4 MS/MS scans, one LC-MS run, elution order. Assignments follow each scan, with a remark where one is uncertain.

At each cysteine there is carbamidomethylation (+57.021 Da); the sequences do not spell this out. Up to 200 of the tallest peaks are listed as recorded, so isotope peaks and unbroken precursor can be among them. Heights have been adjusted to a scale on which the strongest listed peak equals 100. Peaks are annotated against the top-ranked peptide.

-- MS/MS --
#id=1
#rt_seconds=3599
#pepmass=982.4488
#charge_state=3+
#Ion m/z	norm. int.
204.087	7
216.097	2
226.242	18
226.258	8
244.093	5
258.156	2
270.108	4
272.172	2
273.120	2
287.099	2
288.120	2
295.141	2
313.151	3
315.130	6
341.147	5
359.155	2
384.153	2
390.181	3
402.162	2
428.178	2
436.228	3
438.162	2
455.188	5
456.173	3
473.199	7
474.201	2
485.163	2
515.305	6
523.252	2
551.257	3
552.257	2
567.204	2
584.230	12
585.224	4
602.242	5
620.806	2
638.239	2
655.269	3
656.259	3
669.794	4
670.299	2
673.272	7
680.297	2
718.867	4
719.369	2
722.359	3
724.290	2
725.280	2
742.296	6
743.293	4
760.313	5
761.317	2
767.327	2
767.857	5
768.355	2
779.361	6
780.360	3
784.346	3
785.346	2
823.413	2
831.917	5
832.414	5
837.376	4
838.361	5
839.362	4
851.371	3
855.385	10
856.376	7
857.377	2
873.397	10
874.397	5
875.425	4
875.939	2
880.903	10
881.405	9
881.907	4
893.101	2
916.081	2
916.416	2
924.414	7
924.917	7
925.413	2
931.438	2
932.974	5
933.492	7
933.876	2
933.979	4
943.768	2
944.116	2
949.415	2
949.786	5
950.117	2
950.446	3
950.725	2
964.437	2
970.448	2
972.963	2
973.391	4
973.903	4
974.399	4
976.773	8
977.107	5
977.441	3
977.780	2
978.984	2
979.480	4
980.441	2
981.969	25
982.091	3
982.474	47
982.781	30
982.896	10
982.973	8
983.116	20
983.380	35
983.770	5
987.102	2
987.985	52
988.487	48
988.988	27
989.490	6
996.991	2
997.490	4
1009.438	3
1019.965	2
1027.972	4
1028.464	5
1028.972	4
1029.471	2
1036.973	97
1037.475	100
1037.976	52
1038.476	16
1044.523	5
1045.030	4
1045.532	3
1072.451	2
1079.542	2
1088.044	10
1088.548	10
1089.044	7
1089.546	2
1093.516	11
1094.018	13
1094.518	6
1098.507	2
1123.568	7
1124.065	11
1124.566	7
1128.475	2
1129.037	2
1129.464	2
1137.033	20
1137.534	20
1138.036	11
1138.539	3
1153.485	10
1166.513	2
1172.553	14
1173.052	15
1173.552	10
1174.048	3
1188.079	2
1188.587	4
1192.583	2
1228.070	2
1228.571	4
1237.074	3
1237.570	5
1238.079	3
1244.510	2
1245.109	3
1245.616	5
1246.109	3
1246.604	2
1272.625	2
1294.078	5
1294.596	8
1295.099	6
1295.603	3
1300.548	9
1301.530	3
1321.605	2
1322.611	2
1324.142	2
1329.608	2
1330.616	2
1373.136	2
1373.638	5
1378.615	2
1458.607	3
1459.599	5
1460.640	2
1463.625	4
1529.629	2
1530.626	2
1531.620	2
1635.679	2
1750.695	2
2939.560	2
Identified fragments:
515.305: y4+
258.156: y4++
779.361: y6+
390.181: y6++
964.437: y8+
669.794: y12++
767.857: y14++
880.903: y16++
924.414: y17++
1036.973: y19++
1093.516: y20++
1137.033: y21++
1172.553: y22++
1237.074: y23++
1329.608: y25++
1373.136: y26++
288.120: b3+
359.155: b4+
473.199: b5+
602.242: b6+
673.272: b7+
760.313: b8+
873.397: b9+
970.448: b10+
1098.507: b11+
620.806: y12-H3PO4++
718.867: y14-H3PO4++
831.917: y16-H3PO4++
875.425: y17-H3PO4++
987.985: y19-H3PO4++
1027.972: y19-H2O++
1028.464: y19-NH3++
1044.523: y20-H3PO4++
1088.044: y21-H3PO4++
1123.568: y22-H3PO4++
1188.079: y23-H3PO4++
1228.070: y23-H2O++
1245.109: y24-H3PO4++
1324.142: y26-H3PO4++
270.108: b3-H2O+
341.147: b4-H2O+
455.188: b5-H2O+
456.173: b5-NH3+
584.230: b6-H2O+
655.269: b7-H2O+
656.259: b7-NH3+
742.296: b8-H2O+
855.385: b9-H2O+
856.376: b9-NH3+
949.786: parent-H3PO4+++
976.773: parent-NH3+++
216.097: QS internal
244.093: NE internal
273.120: SAN internal
295.141: PQS-H2O internal
313.151: PQS internal
315.130: ANE internal
402.162: SANE internal
474.201: b5+ isotope
670.299: y12++ isotope
719.369: y14-H3PO4++ isotope
743.293: b8-H2O+ isotope
761.317: b8+ isotope
768.355: y14++ isotope
780.360: y6+ isotope
832.414: y16-H3PO4++ isotope
857.377: b9-NH3+ isotope
874.397: b9+ isotope
881.405: y16++ isotope
881.907: y16++ 2nd isotope
924.917: y17++ isotope
925.413: y17++ 2nd isotope
950.117: parent-H3PO4+++ isotope
950.446: parent-H3PO4+++ 2nd isotope
977.107: parent-NH3+++ isotope
977.441: parent-NH3+++ 2nd isotope
977.780: parent-NH3+++ 3rd isotope
988.487: y19-H3PO4++ isotope
988.988: y19-H3PO4++ 2nd isotope
989.490: y19-H3PO4++ 3rd isotope
1028.972: y19-NH3++ isotope
1029.471: y19-NH3++ 2nd isotope
1037.475: y19++ isotope
1037.976: y19++ 2nd isotope
1038.476: y19++ 3rd isotope
1045.030: y20-H3PO4++ isotope
1045.532: y20-H3PO4++ 2nd isotope
1088.548: y21-H3PO4++ isotope
1089.044: y21-H3PO4++ 2nd isotope
1089.546: y21-H3PO4++ 3rd isotope
1094.018: y20++ isotope
1094.518: y20++ 2nd isotope
1124.065: y22-H3PO4++ isotope
1124.566: y22-H3PO4++ 2nd isotope
1137.534: y21++ isotope
1138.036: y21++ 2nd isotope
1138.539: y21++ 3rd isotope
1173.052: y22++ isotope
1173.552: y22++ 2nd isotope
1174.048: y22++ 3rd isotope
1188.587: y23-H3PO4++ isotope
1228.571: y23-H2O++ isotope
1237.570: y23++ isotope
1238.079: y23++ 2nd isotope
1245.616: y24-H3PO4++ isotope
1246.109: y24-H3PO4++ 2nd isotope
1246.604: y24-H3PO4++ 3rd isotope
1373.638: y26++ isotope
Sequences that fit:
* EASANEASLPQSPEPVSASEANPS[Phospho]PSRR | 98%
Formula: C117H190N37O50P
Mass error: +1.6 ppm
Backbone bonds with an ion: 16 of 27
From protein: Protease Do-like 9 (DEGP9, Q9FL12)
Organism: Arabidopsis thaliana

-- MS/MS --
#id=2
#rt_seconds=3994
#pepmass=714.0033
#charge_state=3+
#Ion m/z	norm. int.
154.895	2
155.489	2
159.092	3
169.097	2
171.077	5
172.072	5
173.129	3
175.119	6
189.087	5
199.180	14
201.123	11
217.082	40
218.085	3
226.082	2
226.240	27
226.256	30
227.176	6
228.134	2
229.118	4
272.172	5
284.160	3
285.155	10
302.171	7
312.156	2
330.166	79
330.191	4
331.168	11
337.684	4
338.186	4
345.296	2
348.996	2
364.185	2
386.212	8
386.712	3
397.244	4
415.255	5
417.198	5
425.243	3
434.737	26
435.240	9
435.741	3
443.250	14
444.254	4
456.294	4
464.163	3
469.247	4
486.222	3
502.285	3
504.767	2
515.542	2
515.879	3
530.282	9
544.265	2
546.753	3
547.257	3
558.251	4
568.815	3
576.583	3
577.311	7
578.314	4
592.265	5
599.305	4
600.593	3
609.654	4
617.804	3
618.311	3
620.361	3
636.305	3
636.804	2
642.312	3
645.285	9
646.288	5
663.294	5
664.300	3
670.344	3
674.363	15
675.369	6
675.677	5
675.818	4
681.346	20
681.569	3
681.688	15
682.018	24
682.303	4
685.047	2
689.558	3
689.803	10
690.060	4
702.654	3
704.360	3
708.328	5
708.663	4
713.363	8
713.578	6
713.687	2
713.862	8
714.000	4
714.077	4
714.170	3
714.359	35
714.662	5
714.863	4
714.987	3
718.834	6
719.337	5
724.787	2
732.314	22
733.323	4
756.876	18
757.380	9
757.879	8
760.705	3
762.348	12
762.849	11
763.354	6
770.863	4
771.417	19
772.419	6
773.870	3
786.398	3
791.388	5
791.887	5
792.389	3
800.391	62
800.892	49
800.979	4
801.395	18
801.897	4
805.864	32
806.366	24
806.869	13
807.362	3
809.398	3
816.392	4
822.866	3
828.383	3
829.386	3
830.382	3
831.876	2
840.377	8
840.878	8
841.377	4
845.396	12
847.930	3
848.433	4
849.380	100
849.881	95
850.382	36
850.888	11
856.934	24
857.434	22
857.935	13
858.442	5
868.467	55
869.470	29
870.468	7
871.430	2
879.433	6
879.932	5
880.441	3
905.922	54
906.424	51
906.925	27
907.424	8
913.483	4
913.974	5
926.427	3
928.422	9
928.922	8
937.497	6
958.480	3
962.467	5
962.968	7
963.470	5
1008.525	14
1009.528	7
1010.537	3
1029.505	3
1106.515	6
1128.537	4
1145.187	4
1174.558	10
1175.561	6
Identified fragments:
175.119: y1+
577.311: y5+
674.363: y6+
337.684: y6++
771.417: y7+
386.212: y7++
868.467: y8+
434.737: y8++
617.804: y11++
718.834: y13++
762.348: y14++
805.864: y15++
849.380: y16++
905.922: y17++
962.467: y18++
217.082: b2+
330.166: b3+
443.250: b4+
530.282: b5+
937.497: y9-H3PO4+
469.247: y9-H3PO4++
1008.525: y10-H3PO4+
504.767: y10-H3PO4++
568.815: y11-H3PO4++
756.876: y15-H3PO4++
800.391: y16-H3PO4++
840.377: y16-H2O++
856.934: y17-H3PO4++
913.483: y18-H3PO4++
312.156: b3-H2O+
425.243: b4-H2O+
599.305: b6-H2O+
544.265: b11-H2O++
1174.558: b12-H3PO4+
636.305: b13-H3PO4++
189.087: a2+
302.171: a3+
415.255: a4+
502.285: a5+
681.346: parent-H3PO4+++
708.328: parent-NH3+++
714.000: parent+++
173.129: IS-CO internal
199.180: II-CO internal
201.123: IS internal
227.176: II internal
229.118: DI internal
218.085: b2+ isotope
331.168: b3+ isotope
386.712: y7++ isotope
435.240: y8++ isotope
435.741: y8++ 2nd isotope
444.254: b4+ isotope
578.314: y5+ isotope
618.311: y11++ isotope
636.804: b13-H3PO4++ isotope
675.369: y6+ isotope
708.663: parent-NH3+++ isotope
719.337: y13++ isotope
757.380: y15-H3PO4++ isotope
757.879: y15-H3PO4++ 2nd isotope
762.849: y14++ isotope
763.354: y14++ 2nd isotope
772.419: y7+ isotope
800.892: y16-H3PO4++ isotope
801.395: y16-H3PO4++ 2nd isotope
801.897: y16-H3PO4++ 3rd isotope
806.366: y15++ isotope
806.869: y15++ 2nd isotope
840.878: y16-H2O++ isotope
841.377: y16-H2O++ 2nd isotope
849.881: y16++ isotope
850.382: y16++ 2nd isotope
850.888: y16++ 3rd isotope
857.434: y17-H3PO4++ isotope
857.935: y17-H3PO4++ 2nd isotope
858.442: y17-H3PO4++ 3rd isotope
869.470: y8+ isotope
870.468: y8+ 2nd isotope
906.424: y17++ isotope
906.925: y17++ 2nd isotope
907.424: y17++ 3rd isotope
962.968: y18++ isotope
963.470: y18++ 2nd isotope
1009.528: y10-H3PO4+ isotope
1010.537: y10-H3PO4+ 2nd isotope
1175.561: b12-H3PO4+ isotope
Sequences that fit:
* TDIISSSSDKAS[Phospho]PPPPSAFR | 99%
Formula: C89H143N24O35P
Mass error: -0.2 ppm
Backbone bonds with an ion: 12 of 19

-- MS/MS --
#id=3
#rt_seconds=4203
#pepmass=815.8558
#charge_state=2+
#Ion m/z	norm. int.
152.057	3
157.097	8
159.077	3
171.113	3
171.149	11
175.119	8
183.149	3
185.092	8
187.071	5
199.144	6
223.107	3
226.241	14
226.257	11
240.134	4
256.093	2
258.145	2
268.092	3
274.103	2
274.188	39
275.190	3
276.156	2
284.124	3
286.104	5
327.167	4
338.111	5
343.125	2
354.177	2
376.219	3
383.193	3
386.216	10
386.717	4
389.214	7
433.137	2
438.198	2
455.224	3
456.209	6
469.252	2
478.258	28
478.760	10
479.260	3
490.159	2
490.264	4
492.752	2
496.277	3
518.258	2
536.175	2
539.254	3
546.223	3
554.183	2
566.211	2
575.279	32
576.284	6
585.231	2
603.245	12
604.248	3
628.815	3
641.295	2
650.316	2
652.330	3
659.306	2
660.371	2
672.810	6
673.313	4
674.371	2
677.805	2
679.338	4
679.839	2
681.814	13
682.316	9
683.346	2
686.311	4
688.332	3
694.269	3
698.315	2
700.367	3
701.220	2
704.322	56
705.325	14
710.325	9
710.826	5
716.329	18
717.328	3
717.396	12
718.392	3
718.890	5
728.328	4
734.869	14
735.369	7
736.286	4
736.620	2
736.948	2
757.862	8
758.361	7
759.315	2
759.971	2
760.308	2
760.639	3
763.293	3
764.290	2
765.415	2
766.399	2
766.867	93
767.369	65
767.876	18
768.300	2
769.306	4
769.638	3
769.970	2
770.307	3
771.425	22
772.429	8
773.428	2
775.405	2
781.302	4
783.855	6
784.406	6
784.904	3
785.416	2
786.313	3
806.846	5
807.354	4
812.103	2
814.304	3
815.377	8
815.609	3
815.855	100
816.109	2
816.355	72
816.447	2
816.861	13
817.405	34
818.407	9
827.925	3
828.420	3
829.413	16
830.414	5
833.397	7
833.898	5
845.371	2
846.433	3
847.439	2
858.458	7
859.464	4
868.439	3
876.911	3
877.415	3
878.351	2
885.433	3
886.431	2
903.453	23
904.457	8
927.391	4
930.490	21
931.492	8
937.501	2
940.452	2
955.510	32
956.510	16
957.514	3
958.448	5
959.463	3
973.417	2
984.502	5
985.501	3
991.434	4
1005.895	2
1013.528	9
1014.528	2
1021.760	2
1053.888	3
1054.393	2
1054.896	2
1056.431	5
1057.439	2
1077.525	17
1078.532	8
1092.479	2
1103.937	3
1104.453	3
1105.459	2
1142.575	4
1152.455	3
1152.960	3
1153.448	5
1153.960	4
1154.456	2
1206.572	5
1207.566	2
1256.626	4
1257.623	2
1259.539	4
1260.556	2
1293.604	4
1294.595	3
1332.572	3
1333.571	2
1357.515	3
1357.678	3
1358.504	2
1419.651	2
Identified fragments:
175.119: y1+
274.188: y2+
389.214: y3+
518.258: y4+
575.279: y5+
704.322: y6+
930.490: y8+
1077.525: y9+
1206.572: y10+
1293.604: y11+
759.315: y13++
171.113: b2+
338.111: b3+
554.183: b5+
701.220: b6+
927.391: b8+
1056.431: b9+
1357.515: b12+
686.311: y6-H2O+
1013.528: y9-CH4SO+
1142.575: y10-CH4SO+
681.814: y12-H3PO4++
1419.651: y13-H3PO4+
710.325: y13-H3PO4++
240.134: b3-H3PO4+
327.167: b4-H3PO4+
456.209: b5-H3PO4+
536.175: b5-H2O+
603.245: b6-H3PO4+
716.329: b7-H3PO4+
829.413: b8-H3PO4+
958.448: b9-H3PO4+
1259.539: b12-H3PO4+
766.867: parent-H3PO4++
783.855: parent-CH4SO++
806.846: parent-H2O++
815.855: parent++
159.077: EG-CO internal
187.071: EG internal
275.190: y2+ isotope
576.284: y5+ isotope
604.248: b6-H3PO4+ isotope
682.316: y12-H3PO4++ isotope
705.325: y6+ isotope
710.826: y13-H3PO4++ isotope
717.328: b7-H3PO4+ isotope
767.369: parent-H3PO4++ isotope
767.876: parent-H3PO4++ 2nd isotope
807.354: parent-H2O++ isotope
816.355: parent++ isotope
816.861: parent++ 2nd isotope
830.414: b8-H3PO4+ isotope
931.492: y8+ isotope
1014.528: y9-CH4SO+ isotope
1057.439: b9+ isotope
1078.532: y9+ isotope
1207.566: y10+ isotope
Sequences that fit:
* IGS[Phospho]SEM[Oxidation]LIEGEDVR | 90%
* IGSS[Phospho]EM[Oxidation]LIEGEDVR | 10%
The doubt is over which residue is modified.
Formula: C63H108N17O29PS
Mass error: +0.8 ppm
Backbone bonds with an ion: 12 of 13

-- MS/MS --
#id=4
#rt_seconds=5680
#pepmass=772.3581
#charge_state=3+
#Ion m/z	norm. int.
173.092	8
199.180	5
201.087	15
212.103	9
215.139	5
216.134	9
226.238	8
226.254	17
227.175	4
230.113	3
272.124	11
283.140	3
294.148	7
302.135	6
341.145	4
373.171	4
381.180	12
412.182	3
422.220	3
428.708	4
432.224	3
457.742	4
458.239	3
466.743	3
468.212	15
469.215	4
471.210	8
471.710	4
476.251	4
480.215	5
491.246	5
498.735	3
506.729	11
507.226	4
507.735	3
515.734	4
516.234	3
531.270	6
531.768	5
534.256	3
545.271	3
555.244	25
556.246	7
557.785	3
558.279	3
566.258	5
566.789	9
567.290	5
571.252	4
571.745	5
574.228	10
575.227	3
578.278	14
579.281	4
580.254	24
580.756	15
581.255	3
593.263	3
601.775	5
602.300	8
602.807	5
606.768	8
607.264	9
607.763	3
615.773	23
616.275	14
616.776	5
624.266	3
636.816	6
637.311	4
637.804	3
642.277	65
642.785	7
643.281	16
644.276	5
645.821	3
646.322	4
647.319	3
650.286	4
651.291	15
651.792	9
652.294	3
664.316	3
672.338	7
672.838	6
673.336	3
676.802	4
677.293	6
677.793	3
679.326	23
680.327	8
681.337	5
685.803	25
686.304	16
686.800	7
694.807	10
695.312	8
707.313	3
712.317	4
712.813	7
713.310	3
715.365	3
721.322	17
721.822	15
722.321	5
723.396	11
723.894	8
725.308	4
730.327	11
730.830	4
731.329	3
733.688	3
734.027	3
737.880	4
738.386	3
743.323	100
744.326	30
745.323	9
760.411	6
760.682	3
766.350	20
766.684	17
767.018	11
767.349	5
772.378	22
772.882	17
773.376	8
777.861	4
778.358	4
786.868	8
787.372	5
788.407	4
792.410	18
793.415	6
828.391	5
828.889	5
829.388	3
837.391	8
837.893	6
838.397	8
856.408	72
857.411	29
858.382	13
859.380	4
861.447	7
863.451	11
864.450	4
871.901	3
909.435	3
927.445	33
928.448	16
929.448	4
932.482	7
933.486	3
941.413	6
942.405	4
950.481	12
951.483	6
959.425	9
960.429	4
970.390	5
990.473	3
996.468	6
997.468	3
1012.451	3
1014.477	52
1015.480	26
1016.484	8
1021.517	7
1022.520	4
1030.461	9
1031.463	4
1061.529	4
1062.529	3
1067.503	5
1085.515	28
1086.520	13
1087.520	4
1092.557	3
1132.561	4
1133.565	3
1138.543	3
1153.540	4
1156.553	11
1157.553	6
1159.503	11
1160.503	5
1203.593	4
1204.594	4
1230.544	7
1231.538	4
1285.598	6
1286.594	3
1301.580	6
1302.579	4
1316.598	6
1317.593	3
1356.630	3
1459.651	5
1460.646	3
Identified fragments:
294.148: y2+
381.180: y3+
468.212: y4+
555.244: y5+
642.277: y6+
743.323: y7+
856.408: y8+
428.708: y8++
927.445: y9+
1014.477: y10+
1085.515: y11+
1156.553: y12+
1285.598: y13+
1356.630: y14+
216.134: b2+
858.382: b7+
959.425: b8+
480.215: b8++
1030.461: b9+
515.734: b9++
1159.503: b10+
580.254: b10++
1230.544: b11+
615.773: b11++
1301.580: b12+
651.291: b12++
694.807: b13++
1459.651: b14+
730.327: b14++
786.868: b15++
837.391: b16++
491.246: y5-CH4SO+
578.278: y6-CH4SO+
624.266: y6-H2O+
679.326: y7-CH4SO+
725.308: y7-H2O+
792.410: y8-CH4SO+
838.397: y8-H2O+
863.451: y9-CH4SO+
909.435: y9-H2O+
950.481: y10-CH4SO+
996.468: y10-H2O+
498.735: y10-H2O++
1021.517: y11-CH4SO+
1067.503: y11-H2O+
534.256: y11-H2O++
1092.557: y12-CH4SO+
1138.543: y12-H2O+
432.224: b4-H3PO4+
861.447: b8-H3PO4+
941.413: b8-H2O+
471.210: b8-H2O++
932.482: b9-H3PO4+
1012.451: b9-H2O+
466.743: b9-H3PO4++
506.729: b9-H2O++
1061.529: b10-H3PO4+
531.270: b10-H3PO4++
571.252: b10-H2O++
571.745: b10-NH3++
1132.561: b11-H3PO4+
566.789: b11-H3PO4++
606.768: b11-H2O++
607.264: b11-NH3++
1203.593: b12-H3PO4+
602.300: b12-H3PO4++
645.821: b13-H3PO4++
685.803: b13-H2O++
721.322: b14-H2O++
737.880: b15-H3PO4++
777.861: b15-H2O++
778.358: b15-NH3++
788.407: b16-H3PO4++
828.391: b16-H2O++
871.901: b17-H2O++
766.350: parent-H2O+++
173.092: TA internal
201.087: AE internal
212.103: AAS-H2O internal
215.139: LT internal
230.113: AAS internal
272.124: AEA internal
302.135: TAE internal
373.171: TAEA internal
476.251: FTNL internal
469.215: y4+ isotope
471.710: b8-H2O++ isotope
507.226: b9-H2O++ isotope
516.234: b9++ isotope
531.768: b10-H3PO4++ isotope
556.246: y5+ isotope
567.290: b11-H3PO4++ isotope
579.281: y6-CH4SO+ isotope
580.756: b10++ isotope
581.255: b10++ 2nd isotope
602.807: b12-H3PO4++ isotope
607.763: b11-NH3++ isotope
616.275: b11++ isotope
616.776: b11++ 2nd isotope
643.281: y6+ isotope
646.322: b13-H3PO4++ isotope
651.792: b12++ isotope
652.294: b12++ 2nd isotope
680.327: y7-CH4SO+ isotope
681.337: y7-CH4SO+ 2nd isotope
686.304: b13-H2O++ isotope
686.800: b13-H2O++ 2nd isotope
695.312: b13++ isotope
721.822: b14-H2O++ isotope
722.321: b14-H2O++ 2nd isotope
730.830: b14++ isotope
731.329: b14++ 2nd isotope
738.386: b15-H3PO4++ isotope
744.326: y7+ isotope
745.323: y7+ 2nd isotope
766.684: parent-H2O+++ isotope
767.018: parent-H2O+++ 2nd isotope
767.349: parent-H2O+++ 3rd isotope
787.372: b15++ isotope
793.415: y8-CH4SO+ isotope
828.889: b16-H2O++ isotope
829.388: b16-H2O++ 2nd isotope
837.893: b16++ isotope
857.411: y8+ isotope
859.380: b7+ isotope
864.450: y9-CH4SO+ isotope
928.448: y9+ isotope
929.448: y9+ 2nd isotope
933.486: b9-H3PO4+ isotope
951.483: y10-CH4SO+ isotope
960.429: b8+ isotope
997.468: y10-H2O+ isotope
1015.480: y10+ isotope
1016.484: y10+ 2nd isotope
1022.520: y11-CH4SO+ isotope
1031.463: b9+ isotope
1062.529: b10-H3PO4+ isotope
1086.520: y11+ isotope
1087.520: y11+ 2nd isotope
1133.565: b11-H3PO4+ isotope
1157.553: y12+ isotope
1160.503: b10+ isotope
1204.594: b12-H3PO4+ isotope
1231.538: b11+ isotope
1286.594: y13+ isotope
1302.579: b12+ isotope
1460.646: b14+ isotope
Sequences that fit:
* SKS[Phospho]FTNLTAEAASALTSSSSM[Oxidation]K | 60%
* SKSFT[Phospho]NLTAEAASALTSSSSM[Oxidation]K | 35%
The doubt is over which residue is modified.
From protein: Protein OXIDATIVE STRESS 3 LIKE 1 (O3L1, Q9C593)
Organism: Arabidopsis thaliana

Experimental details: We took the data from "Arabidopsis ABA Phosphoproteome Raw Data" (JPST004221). Species of origin: Arabidopsis thaliana. Recorded for this sample: strain: Col-0; genotype: wild type; material: root; treatment: abscisic acid (ABA); dose: 50 µM; time: 0 min; extract: phosphopeptide enrichment (HAMMOC). Proteins were digested with trypsin. The spectra come from Q Exactive, and fragmentation was by HCD.